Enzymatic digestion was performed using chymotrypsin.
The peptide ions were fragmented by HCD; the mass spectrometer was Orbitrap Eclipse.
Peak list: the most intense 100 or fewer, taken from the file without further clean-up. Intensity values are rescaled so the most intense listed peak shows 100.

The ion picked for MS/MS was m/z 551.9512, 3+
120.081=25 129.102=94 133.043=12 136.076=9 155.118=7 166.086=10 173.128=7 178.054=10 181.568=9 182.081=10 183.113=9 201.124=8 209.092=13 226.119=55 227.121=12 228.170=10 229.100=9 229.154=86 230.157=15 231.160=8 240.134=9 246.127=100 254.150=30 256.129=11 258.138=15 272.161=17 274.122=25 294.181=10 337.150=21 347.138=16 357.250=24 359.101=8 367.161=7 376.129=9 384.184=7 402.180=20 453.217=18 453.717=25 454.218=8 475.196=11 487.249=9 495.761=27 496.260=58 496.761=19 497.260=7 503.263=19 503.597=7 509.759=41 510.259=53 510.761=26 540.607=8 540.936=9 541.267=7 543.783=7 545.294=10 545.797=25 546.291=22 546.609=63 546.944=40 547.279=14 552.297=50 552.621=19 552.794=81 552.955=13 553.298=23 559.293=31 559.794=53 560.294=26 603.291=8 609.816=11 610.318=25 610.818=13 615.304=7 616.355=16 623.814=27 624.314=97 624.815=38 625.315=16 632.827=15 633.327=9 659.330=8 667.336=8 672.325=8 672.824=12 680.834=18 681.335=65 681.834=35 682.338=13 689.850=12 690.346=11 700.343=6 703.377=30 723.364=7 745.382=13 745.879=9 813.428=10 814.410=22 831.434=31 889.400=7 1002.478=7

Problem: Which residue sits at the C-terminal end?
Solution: F = phenylalanine.

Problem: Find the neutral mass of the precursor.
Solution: Applying (m/z − 1.00728) × 3 yields 1652.832 Da.

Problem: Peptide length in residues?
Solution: Number of residues: 14.

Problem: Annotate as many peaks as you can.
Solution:
120.08 → F immonium
166.09 → y1
258.14 → b4++
294.18 → y2
453.22 → b8++
495.76 → y9-H2O++
496.26 → y9-NH3++
496.76 → y9-NH3++ 13C
497.26 → y9-NH3++ 13C2
509.76 → b9++
559.29 → b10++
615.30 → b11-NH3++
623.81 → b11++
672.33 → b12-NH3++
672.82 → b12-NH3++ 13C
680.83 → b12++

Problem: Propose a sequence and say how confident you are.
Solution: RSRDMTTGIVENKF [0.99]
Probably co-isolated: C[Carbamidomethyl]LQSC[Carbamidomethyl]VKPL, 2+, precursor 552.78. Ions: y2 229.15, b2 274.12, y3 357.25, b3 402.18, y6 703.38, y7 831.43